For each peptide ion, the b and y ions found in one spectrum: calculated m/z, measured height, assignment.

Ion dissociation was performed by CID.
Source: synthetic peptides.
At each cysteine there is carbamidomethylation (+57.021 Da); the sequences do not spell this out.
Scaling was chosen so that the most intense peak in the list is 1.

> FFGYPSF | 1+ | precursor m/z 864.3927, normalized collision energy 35
253.118/0.04 [y(2)]
295.144/0.05 [b(2)]
350.171/1.00 [y(3)]
352.166/0.12 [b(3)]
513.234/0.05 [y(4)]
515.229/0.15 [b(4)]
570.256/0.18 [y(5)]
612.282/0.07 [b(5)]
699.314/0.10 [b(6)]
717.324/0.03 [y(6)]

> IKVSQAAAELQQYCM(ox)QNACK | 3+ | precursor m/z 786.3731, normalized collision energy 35
242.186/0.04 [b(2)]
307.143/0.26 [y(2)]
314.195/0.02 [b(6)++]
341.255/0.04 [b(3)]
378.181/0.23 [y(3)]
384.162/0.02 [y(6)++]
385.232/0.03 [b(8)++]
428.287/0.03 [b(4)]
449.753/0.03 [b(9)++]
464.178/0.18 [y(7)++]
492.223/0.33 [y(4)]
506.295/0.06 [b(10)++]
545.709/0.35 [y(8)++]
556.345/0.09 [b(5)]
570.325/0.23 [b(11)++]
609.739/0.19 [y(9)++]
620.282/0.20 [y(5)]
627.382/0.13 [b(6)]
634.354/0.38 [b(12)++]
673.768/0.23 [y(10)++]
698.420/0.37 [b(7)]
715.886/0.33 [b(13)++]
730.310/0.34 [y(11)++]
767.317/0.37 [y(6)]
769.457/0.50 [b(8)]
795.901/0.04 [b(14)++]
830.350/0.23 [y(13)++]
865.868/0.15 [y(14)++]
869.419/0.17 [b(15)++]
898.499/0.49 [b(9)]
901.387/0.11 [y(15)++]
927.348/1.00 [y(7)]
933.448/0.36 [b(16)++]
965.416/0.06 [y(16)++]
990.469/0.42 [b(17)++]
1008.932/0.07 [y(17)++]
1011.583/0.41 [b(10)]
1025.988/0.80 [b(18)++]
1058.466/0.15 [y(18)++]
1090.411/0.78 [y(8)]
1106.003/0.58 [b(19)++]
1122.514/0.03 [y(19)++]
1139.642/0.36 [b(11)]
1218.470/0.42 [y(9)]
1267.700/0.17 [b(12)]
1346.529/0.09 [y(10)]
1430.764/0.05 [b(13)]
1459.613/0.02 [y(11)]
1590.794/0.02 [b(14)]

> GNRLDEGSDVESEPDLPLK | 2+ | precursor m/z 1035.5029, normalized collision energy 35
328.173/0.03 [b(3)]
357.250/0.17 [y(3)]
470.334/0.42 [y(4)]
514.269/0.02 [y(9)++]
556.284/0.24 [b(5)]
585.361/0.02 [y(5)]
586.763/0.03 [b(11)++]
630.279/0.02 [b(12)++]
664.833/0.06 [y(12)++]
682.413/0.34 [y(6)]
685.326/0.18 [b(6)]
693.343/0.02 [y(13)++]
694.800/0.01 [b(13)++]
742.348/0.12 [b(7)]
743.326/0.04 [b(14)++]
757.865/0.02 [y(14)++]
800.840/0.02 [b(15)++]
811.456/0.04 [y(7)]
815.378/0.02 [y(15)++]
829.380/0.04 [b(8)]
857.382/0.02 [b(16)++]
871.920/0.06 [y(16)++]
898.488/0.18 [y(8)]
905.908/0.03 [b(17)++]
944.407/0.54 [b(9)]
949.971/0.16 [y(17)++]
962.450/0.10 [b(18)++]
1006.992/0.11 [y(18)++]
1043.475/0.05 [b(10)]
1126.599/0.34 [y(10)]
1172.518/0.23 [b(11)]
1241.626/0.05 [y(11)]
1259.550/0.04 [b(12)]
1328.658/0.02 [y(12)]
1385.679/0.16 [y(13)]
1388.592/0.67 [b(13)]
1485.645/0.01 [b(14)]
1514.722/0.23 [y(14)]
1600.672/1.00 [b(15)]
1629.749/0.05 [y(15)]
1713.756/0.57 [b(16)]
1742.833/0.03 [y(16)]
1923.893/0.04 [b(18)]

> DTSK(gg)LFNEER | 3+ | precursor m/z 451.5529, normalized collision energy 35
175.119/0.04 [y(1)]
217.082/0.12 [b(2)]
273.630/0.01 [b(4)++]
274.127/0.05 [y(4)++]
304.162/0.06 [y(2)]
330.172/0.04 [b(5)++]
347.661/0.16 [y(5)++]
403.706/0.16 [b(6)++]
433.204/0.33 [y(3)]
525.249/0.11 [b(8)++]
546.252/0.02 [b(4)]
547.247/0.23 [y(4)]
568.788/1.00 [y(8)++]
589.770/0.03 [b(9)++]
619.312/0.08 [y(9)++]
659.336/0.07 [b(5)]
694.315/0.06 [y(5)]
806.404/0.02 [b(6)]
807.400/0.02 [y(6)]

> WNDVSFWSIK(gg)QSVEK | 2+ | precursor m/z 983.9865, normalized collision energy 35
301.130/0.03 [b(2)]
375.224/0.06 [y(3)]
416.156/0.24 [b(3)]
462.256/0.17 [y(4)]
515.225/0.07 [b(4)]
516.788/0.08 [y(8)++]
590.314/0.24 [y(5)]
602.257/0.10 [b(5)]
609.828/0.02 [y(9)++]
683.362/0.02 [y(10)++]
689.333/0.03 [b(10)++]
726.878/0.07 [y(11)++]
749.325/0.13 [b(6)]
776.412/0.15 [y(12)++]
796.878/0.01 [b(12)++]
832.452/0.61 [y(6)]
833.925/0.42 [y(13)++]
846.412/0.03 [b(13)++]
890.947/0.12 [y(14)++]
910.934/0.10 [b(14)++]
935.405/0.20 [b(7)]
945.536/0.27 [y(7)]
1022.437/0.04 [b(8)]
1032.568/1.00 [y(8)]
1135.521/0.08 [b(9)]
1218.648/0.68 [y(9)]
1365.716/0.22 [y(10)]
1377.659/0.14 [b(10)]
1452.748/0.62 [y(11)]
1505.717/0.08 [b(11)]
1551.817/0.09 [y(12)]
1592.749/0.05 [b(12)]
1666.844/0.05 [y(13)]
1691.818/0.06 [b(13)]
1820.860/0.02 [b(14)]

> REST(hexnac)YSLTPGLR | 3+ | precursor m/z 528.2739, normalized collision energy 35
187.095/0.02 [b(3)++]
221.642/0.14 [y(4)++]
272.166/0.07 [y(5)++]
328.708/0.03 [y(6)++]
345.224/0.06 [y(3)]
372.224/0.05 [y(7)++]
420.690/0.05 [b(5)++]
442.277/1.00 [y(4)]
453.756/0.03 [y(8)++]
464.206/0.08 [b(6)++]
520.748/0.13 [b(7)++]
543.325/0.40 [y(5)]
571.272/0.90 [b(8)++]
619.799/0.02 [b(9)++]
656.409/0.10 [y(6)]
677.310/0.02 [b(4)]
704.851/0.01 [b(11)++]
743.441/0.09 [y(7)]
840.373/0.07 [b(5)]
927.405/0.06 [b(6)]
1040.490/0.05 [b(7)]
1141.537/0.03 [b(8)]

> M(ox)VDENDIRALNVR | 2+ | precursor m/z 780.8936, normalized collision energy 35
362.138/0.02 [b(3)]
364.730/0.01 [y(6)++]
388.230/0.02 [y(3)]
421.272/0.36 [y(7)++]
478.785/0.04 [y(8)++]
491.181/0.03 [b(4)]
501.314/0.04 [y(4)]
535.807/0.23 [y(9)++]
572.352/0.09 [y(5)]
587.282/0.01 [b(10)++]
600.328/1.00 [y(10)++]
605.224/0.01 [b(5)]
644.304/0.03 [b(11)++]
657.842/0.03 [y(11)++]
693.838/0.02 [b(12)++]
707.376/0.05 [y(12)++]
720.250/0.32 [b(6)]
728.453/0.08 [y(6)]
833.335/0.01 [b(7)]
841.537/0.57 [y(7)]
989.436/0.02 [b(8)]
1060.473/0.02 [b(9)]
1070.607/0.02 [y(9)]
1173.557/0.02 [b(10)]
1287.600/0.02 [b(11)]
1386.668/0.05 [b(12)]

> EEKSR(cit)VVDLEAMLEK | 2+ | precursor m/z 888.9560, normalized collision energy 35
276.155/0.06 [y(2)]
387.187/0.05 [b(3)]
389.239/0.14 [y(3)]
472.738/0.04 [b(8)++]
474.219/0.05 [b(4)]
520.280/0.13 [y(4)]
524.273/0.01 [y(9)++]
591.317/0.38 [y(5)]
629.320/0.04 [b(11)++]
631.305/0.03 [b(5)]
694.840/0.06 [b(12)++]
695.866/0.15 [y(12)++]
720.360/0.19 [y(6)]
730.373/0.11 [b(6)]
751.382/0.30 [b(13)++]
759.913/0.47 [y(13)++]
815.903/0.23 [b(14)++]
824.435/0.34 [y(14)++]
829.441/0.10 [b(7)]
833.444/0.63 [y(7)]
944.468/0.18 [b(8)]
948.471/0.60 [y(8)]
1047.539/0.82 [y(9)]
1057.552/0.08 [b(9)]
1146.608/1.00 [y(10)]
1186.595/0.09 [b(10)]
1257.632/0.04 [b(11)]
1303.693/0.09 [y(11)]
1388.673/0.07 [b(12)]
1390.725/0.23 [y(12)]
1501.757/0.09 [b(13)]
1630.799/0.05 [b(14)]

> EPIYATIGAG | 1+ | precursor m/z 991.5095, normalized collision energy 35
418.230/0.01 [y(5)]
489.267/0.02 [y(6)]
503.250/0.02 [b(4)]
574.287/0.10 [b(5)]
652.330/0.08 [y(7)]
675.335/0.13 [b(6)]
788.419/0.62 [b(7)]
845.440/0.26 [b(8)]
916.477/1.00 [b(9)]

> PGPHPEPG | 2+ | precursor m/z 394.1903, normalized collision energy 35
173.092/1.00 [y(2)]
308.148/0.05 [b(6)++]
317.153/0.05 [y(6)++]
345.664/0.02 [y(7)++]
356.674/0.09 [b(7)++]
389.193/0.59 [b(4)]
399.187/0.02 [y(4)]
486.246/0.01 [b(5)]
615.289/0.86 [b(6)]
690.321/0.01 [y(7)]

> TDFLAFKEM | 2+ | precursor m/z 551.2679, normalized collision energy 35
217.082/0.16 [b(2)]
277.636/0.01 [y(4)++]
279.101/0.09 [y(2)]
364.150/0.47 [b(3)]
407.196/0.39 [y(3)]
412.221/0.02 [b(7)++]
443.231/0.16 [y(7)++]
476.742/0.19 [b(8)++]
477.234/0.40 [b(4)]
625.301/1.00 [y(5)]
695.340/0.34 [b(6)]
738.385/0.35 [y(6)]
823.435/0.16 [b(7)]
885.454/0.39 [y(7)]
952.477/0.50 [b(8)]

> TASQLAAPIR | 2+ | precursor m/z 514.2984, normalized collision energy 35
173.092/0.06 [b(2)]
175.119/0.03 [y(1)]
260.124/0.03 [b(3)]
385.256/0.77 [y(3)]
388.183/0.09 [b(4)]
428.256/0.49 [y(8)++]
456.293/0.85 [y(4)]
463.775/0.01 [y(9)++]
501.267/0.50 [b(5)]
527.330/1.00 [y(5)]
572.304/0.43 [b(6)]
640.414/0.33 [y(6)]
643.341/0.36 [b(7)]
768.473/0.08 [y(7)]
853.478/0.06 [b(9)]
855.505/0.28 [y(8)]

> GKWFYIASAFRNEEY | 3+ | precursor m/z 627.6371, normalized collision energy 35
182.081/0.02 [y(1)]
433.732/0.02 [b(7)++]
477.248/0.01 [b(8)++]
508.228/0.02 [y(8)++]
512.766/0.05 [b(9)++]
543.746/0.02 [y(9)++]
554.209/0.02 [y(4)]
586.300/0.01 [b(10)++]
600.288/0.01 [y(10)++]
664.351/0.07 [b(11)++]
681.820/0.01 [y(11)++]
682.335/0.01 [b(5)]
710.310/0.02 [y(5)]
721.372/0.02 [b(12)++]
785.894/0.14 [b(13)++]
795.419/0.01 [b(6)]
850.415/1.00 [b(14)++]
857.379/0.07 [y(6)]
866.456/0.02 [b(7)]
1015.448/0.01 [y(8)]

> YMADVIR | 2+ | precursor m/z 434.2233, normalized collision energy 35
175.119/0.01 [y(1)]
288.203/0.02 [y(2)]
295.111/0.30 [b(2)]
366.148/0.04 [b(3)]
387.271/0.03 [y(3)]
481.175/0.02 [b(4)]
502.298/0.08 [y(4)]
573.336/1.00 [y(5)]
580.244/0.01 [b(5)]
693.328/0.01 [b(6)]
704.376/0.05 [y(6)]